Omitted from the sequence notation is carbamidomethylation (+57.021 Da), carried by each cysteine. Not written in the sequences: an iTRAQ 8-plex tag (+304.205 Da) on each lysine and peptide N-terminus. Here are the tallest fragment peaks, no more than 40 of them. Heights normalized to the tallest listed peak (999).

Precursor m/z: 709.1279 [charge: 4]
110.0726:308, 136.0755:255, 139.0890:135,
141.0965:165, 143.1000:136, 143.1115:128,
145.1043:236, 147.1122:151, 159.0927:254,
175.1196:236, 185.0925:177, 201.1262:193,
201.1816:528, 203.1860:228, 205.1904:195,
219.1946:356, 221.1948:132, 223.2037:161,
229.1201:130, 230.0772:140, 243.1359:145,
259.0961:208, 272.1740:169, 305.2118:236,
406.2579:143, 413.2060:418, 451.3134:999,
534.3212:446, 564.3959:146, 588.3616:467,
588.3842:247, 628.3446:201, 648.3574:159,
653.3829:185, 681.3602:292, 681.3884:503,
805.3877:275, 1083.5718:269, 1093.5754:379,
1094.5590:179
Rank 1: TQFPSLDIEVDGGVGPDTIHK
Est. probability: 90%
Formula: C112[13C]14H201N31[15N]2O40
Error: -10.4 ppm
Explained intensity: 35%
Bonds covered: 6 of 20
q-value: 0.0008
From protein: Ribulose-phosphate 3-epimerase (RPE, A0ABI7YQ01)
Protein positions: 165-185
Protein's organism: Felis catus
Precursor neutral mass: 2832.482 Da
Residues the ladder does not order: P4-D7, I8-I19
Assignments:
  110.0726 imm. H
  230.0772 int DGG
  305.2118 cleaved tag
  406.2579 b1
  451.3134 y1
  534.3212 b2
  588.3842 y2
  653.3829 a3
  681.3884 b3
  1093.5754 b7

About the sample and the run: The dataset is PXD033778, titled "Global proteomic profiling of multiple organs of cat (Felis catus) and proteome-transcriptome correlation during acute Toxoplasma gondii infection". Sampled organism(s): Felis catus. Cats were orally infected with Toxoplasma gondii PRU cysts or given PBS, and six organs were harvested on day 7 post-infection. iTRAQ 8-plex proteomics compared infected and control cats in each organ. Recorded for this sample: time: 7 days post-infection. Protease: trypsin. Tandem mass spectra were obtained on TripleTOF 5600.